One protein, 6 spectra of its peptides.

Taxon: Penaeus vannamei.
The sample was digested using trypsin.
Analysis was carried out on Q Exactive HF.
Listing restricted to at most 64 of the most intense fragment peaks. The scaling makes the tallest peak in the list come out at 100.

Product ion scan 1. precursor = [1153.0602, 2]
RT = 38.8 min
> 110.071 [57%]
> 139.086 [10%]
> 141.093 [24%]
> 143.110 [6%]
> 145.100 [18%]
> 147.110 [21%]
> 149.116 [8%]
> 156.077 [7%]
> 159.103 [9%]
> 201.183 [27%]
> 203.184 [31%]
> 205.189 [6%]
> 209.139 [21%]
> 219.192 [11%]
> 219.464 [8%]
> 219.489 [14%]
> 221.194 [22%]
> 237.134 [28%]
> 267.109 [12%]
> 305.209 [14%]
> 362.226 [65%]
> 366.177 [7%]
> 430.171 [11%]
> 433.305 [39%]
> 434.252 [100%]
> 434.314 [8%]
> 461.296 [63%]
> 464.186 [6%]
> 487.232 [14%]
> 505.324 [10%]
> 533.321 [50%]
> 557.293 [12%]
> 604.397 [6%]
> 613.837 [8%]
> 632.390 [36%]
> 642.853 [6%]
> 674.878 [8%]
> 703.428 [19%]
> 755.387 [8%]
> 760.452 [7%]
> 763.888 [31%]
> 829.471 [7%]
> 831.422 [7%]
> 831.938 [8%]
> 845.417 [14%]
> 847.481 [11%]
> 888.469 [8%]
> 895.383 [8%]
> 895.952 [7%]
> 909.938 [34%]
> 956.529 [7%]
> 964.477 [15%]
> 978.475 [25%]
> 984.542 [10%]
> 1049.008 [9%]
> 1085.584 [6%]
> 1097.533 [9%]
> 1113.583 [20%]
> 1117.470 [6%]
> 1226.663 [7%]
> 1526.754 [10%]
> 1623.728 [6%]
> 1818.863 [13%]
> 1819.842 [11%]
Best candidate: [iTRAQ8plex]-EVVAGSHELGQDYEHVTM - secure, 99%
Explained peaks: 110.071 immonium H | 209.139 internal HV-CO | 237.134 internal HV | 267.109 internal HE | 305.209 cleaved tag | 366.177 internal EHV | 430.171 internal YEH | 434.252 b1 | 487.232 y4 | 505.324 a2 | 533.321 b2 | 604.397 a3 | 613.837 b9++ | 632.390 b3 | 703.428 b4 | 755.387 b12-NH3++ | 760.452 b5 | 763.888 b12++ | 829.471 b6-H2O | 845.417 b13++ | 847.481 b6 | 909.938 b14++ | 978.475 b15++ | 984.542 b7 | 1085.584 a8 | 1113.583 b8 | 1226.663 b9 | 1526.754 b12 | 1818.863 b14

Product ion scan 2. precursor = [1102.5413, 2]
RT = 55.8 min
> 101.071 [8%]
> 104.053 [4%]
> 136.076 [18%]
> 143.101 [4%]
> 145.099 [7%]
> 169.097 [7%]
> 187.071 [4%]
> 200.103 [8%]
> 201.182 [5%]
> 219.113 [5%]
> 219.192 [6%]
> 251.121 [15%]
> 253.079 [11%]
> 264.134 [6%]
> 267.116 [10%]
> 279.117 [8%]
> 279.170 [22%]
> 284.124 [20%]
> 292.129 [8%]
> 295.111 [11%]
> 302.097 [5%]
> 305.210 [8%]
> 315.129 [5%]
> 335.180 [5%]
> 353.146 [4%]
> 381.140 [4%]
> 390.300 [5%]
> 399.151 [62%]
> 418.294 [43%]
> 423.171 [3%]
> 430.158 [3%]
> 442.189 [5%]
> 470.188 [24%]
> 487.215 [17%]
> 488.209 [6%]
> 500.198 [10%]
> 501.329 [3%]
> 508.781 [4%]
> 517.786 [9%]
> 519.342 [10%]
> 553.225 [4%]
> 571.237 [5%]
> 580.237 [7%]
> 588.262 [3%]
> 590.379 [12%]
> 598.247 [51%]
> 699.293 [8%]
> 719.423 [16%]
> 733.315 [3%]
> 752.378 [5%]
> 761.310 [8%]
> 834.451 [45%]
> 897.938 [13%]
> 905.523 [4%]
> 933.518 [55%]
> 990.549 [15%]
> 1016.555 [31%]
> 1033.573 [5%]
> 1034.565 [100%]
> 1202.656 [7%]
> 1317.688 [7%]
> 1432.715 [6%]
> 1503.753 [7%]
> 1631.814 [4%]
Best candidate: [iTRAQ8plex]-ITAEDVTPADDAQYMFL - secure, 99%
Explained peaks: 101.071 immonium Q | 104.053 immonium M | 136.076 immonium Y | 169.097 internal PA | 187.071 internal AD | 200.103 internal AQ | 251.121 internal MF-CO | 264.134 internal QY-CO | 267.116 internal YM-CO | 279.117 internal MF | 279.170 y2 | 284.124 internal PAD | 292.129 internal QY | 295.111 internal YM | 302.097 internal ADD | 305.210 cleaved tag | 315.129 internal DAQ | 390.300 a1 | 399.151 internal PADD | 418.294 b1 | 423.171 internal QYM | 430.158 internal DDAQ | 470.188 internal PADDA | 501.329 b2-H2O | 519.342 b2 | 590.379 b3 | 598.247 internal PADDAQ | 719.423 b4 | 834.451 b5 | 905.523 a6 | 933.518 b6 | 1016.555 b7-H2O | 1034.565 b7 | 1202.656 b9 | 1317.688 b10 | 1432.715 b11 | 1503.753 b12 | 1631.814 b13

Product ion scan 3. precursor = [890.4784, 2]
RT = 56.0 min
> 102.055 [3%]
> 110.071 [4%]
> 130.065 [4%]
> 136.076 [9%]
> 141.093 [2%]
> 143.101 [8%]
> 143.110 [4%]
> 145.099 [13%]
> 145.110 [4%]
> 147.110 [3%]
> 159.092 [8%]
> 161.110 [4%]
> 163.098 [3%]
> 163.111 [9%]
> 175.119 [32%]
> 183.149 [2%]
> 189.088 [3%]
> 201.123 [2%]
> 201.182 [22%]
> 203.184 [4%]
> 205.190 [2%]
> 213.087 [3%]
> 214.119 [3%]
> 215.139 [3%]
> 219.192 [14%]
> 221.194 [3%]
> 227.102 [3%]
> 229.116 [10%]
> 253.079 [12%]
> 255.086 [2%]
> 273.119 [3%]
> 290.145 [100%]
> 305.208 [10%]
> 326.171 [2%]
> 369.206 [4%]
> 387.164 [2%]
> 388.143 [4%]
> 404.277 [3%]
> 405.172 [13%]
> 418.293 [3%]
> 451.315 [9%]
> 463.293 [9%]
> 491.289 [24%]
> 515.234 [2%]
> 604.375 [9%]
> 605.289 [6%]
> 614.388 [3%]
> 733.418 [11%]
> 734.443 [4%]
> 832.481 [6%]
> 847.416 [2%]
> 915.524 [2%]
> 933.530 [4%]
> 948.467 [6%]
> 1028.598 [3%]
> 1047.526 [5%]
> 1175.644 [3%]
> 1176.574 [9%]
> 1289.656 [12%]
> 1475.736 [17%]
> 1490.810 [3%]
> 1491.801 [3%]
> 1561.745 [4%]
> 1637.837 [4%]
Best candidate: [iTRAQ8plex]-WIEVTIESLN[Deamidated]DR - secure, 99%
Explained peaks: 102.055 immonium E | 159.092 immonium W | 175.119 y1 | 201.123 internal VT | 215.139 internal TI | 229.116 internal EV | 273.119 y2-NH3 | 290.145 y2 | 387.164 y3-H2O | 388.143 y3-NH3 | 405.172 y3 | 463.293 a1 | 491.289 b1 | 604.375 b2 | 605.289 y5 | 733.418 b3 | 832.481 b4 | 847.416 y7 | 915.524 b5-H2O | 933.530 b5 | 948.467 y8 | 1028.598 b6-H2O | 1047.526 y9 | 1176.574 y10 | 1289.656 y11 | 1490.810 b10 | 1491.801 b10 iso1

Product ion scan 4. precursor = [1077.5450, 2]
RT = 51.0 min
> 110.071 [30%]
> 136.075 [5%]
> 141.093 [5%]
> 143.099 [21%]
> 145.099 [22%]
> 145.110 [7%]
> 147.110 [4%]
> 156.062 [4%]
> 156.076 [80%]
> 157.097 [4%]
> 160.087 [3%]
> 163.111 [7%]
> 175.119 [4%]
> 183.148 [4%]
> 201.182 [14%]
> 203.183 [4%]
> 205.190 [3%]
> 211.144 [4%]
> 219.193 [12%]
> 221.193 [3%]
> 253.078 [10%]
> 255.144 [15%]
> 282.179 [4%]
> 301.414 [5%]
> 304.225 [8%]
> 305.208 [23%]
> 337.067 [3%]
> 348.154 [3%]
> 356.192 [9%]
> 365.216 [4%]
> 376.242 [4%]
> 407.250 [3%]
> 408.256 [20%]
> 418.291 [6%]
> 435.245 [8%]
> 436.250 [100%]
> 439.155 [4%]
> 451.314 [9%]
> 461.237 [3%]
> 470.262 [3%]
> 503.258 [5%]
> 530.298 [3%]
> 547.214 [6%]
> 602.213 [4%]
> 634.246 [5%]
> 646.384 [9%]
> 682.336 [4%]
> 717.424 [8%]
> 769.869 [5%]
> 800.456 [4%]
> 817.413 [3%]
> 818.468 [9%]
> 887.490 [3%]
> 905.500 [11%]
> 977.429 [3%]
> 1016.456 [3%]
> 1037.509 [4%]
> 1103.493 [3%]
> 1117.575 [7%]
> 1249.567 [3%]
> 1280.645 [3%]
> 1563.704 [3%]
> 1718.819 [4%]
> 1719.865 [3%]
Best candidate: [iTRAQ8plex]-MPLATSPDYGNSLFTVH - secure, 99%
Explained peaks: 110.071 immonium H | 136.075 immonium Y | 156.076 y1 | 183.148 internal PL-CO | 211.144 internal PL | 255.144 y2 | 282.179 internal PLA | 305.208 cleaved tag | 356.192 y3 | 408.256 a1 | 436.250 b1 | 470.262 internal PLATS | 503.258 y4 | 547.214 internal PDYGN | 634.246 internal PDYGNS | 646.384 b3 | 717.424 b4 | 800.456 b5-H2O | 817.413 y7 | 818.468 b5 | 887.490 b6-H2O | 905.500 b6 | 1037.509 y9 | 1117.575 b8 | 1249.567 y11 | 1280.645 b9 | 1718.819 y16

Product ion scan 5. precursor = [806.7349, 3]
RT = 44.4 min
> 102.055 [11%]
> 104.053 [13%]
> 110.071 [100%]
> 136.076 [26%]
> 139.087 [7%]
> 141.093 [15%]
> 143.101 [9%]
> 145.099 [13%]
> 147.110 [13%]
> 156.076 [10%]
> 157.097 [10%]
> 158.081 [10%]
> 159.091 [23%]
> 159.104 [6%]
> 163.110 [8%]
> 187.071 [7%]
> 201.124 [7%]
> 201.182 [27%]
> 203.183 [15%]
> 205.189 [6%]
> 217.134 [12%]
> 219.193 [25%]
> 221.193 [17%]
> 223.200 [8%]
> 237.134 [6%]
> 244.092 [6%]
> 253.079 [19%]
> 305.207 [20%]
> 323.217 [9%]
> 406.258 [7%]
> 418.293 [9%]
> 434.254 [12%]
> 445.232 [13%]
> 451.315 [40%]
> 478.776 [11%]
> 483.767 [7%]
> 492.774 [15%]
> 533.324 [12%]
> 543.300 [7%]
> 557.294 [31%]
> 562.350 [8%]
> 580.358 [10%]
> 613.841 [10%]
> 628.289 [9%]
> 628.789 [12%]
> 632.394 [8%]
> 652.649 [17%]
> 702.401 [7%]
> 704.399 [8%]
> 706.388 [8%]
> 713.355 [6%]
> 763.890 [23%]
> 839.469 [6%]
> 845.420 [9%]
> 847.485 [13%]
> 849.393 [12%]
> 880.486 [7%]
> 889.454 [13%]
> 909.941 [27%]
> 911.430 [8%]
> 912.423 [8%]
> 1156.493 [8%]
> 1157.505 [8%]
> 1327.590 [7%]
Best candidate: [iTRAQ8plex]-EVVAGSHELGQDYEHVTML - secure, 99%
Explained peaks: 102.055 immonium E | 104.053 immonium M | 110.071 immonium H | 136.076 immonium Y | 406.258 a1 | 434.254 b1 | 483.767 b7-H2O++ | 492.774 b7++ | 533.324 b2 | 557.294 b8++ | 613.841 b9++ | 632.394 b3 | 706.388 b11++ | 763.890 b12++ | 845.420 b13++ | 847.485 b6 | 849.393 y15-H2O++ | 909.941 b14++

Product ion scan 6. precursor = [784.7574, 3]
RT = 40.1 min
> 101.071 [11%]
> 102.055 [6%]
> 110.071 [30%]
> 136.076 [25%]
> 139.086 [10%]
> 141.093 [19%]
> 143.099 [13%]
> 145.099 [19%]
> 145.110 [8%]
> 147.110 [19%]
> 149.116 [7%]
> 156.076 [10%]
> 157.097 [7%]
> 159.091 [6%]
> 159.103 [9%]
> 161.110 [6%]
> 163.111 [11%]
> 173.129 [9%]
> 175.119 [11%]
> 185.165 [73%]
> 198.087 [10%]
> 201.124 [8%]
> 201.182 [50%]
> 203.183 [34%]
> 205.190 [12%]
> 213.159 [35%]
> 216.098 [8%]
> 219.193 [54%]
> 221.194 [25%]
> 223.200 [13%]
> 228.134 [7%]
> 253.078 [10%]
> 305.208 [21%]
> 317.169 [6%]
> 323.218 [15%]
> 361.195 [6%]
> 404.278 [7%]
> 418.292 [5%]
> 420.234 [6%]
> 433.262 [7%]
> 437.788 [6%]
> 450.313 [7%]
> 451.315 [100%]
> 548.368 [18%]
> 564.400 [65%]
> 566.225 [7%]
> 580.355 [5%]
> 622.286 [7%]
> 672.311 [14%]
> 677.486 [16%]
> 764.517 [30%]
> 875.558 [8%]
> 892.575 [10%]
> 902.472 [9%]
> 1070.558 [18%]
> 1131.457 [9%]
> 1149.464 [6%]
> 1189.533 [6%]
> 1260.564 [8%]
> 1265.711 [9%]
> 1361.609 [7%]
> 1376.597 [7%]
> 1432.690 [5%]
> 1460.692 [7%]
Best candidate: LVSSEDTGRDEATVQSLLK[iTRAQ8plex] - secure, 99%
Explained peaks: 101.071 immonium Q | 102.055 immonium E | 185.165 a2 | 213.159 b2 | 437.788 y5-H2O++ | 451.315 y1 | 564.400 y2 | 622.286 b12-NH3++ | 672.311 b13-H2O++ | 677.486 y3 | 764.517 y4 | 875.558 y5-NH3 | 892.575 y5 | 1070.558 y17++ | 1189.533 b11 | 1260.564 b12 | 1361.609 b13 | 1432.690 a14 | 1460.692 b14

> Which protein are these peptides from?
Spectrin beta chain (C7M84_024728, A0A423U089).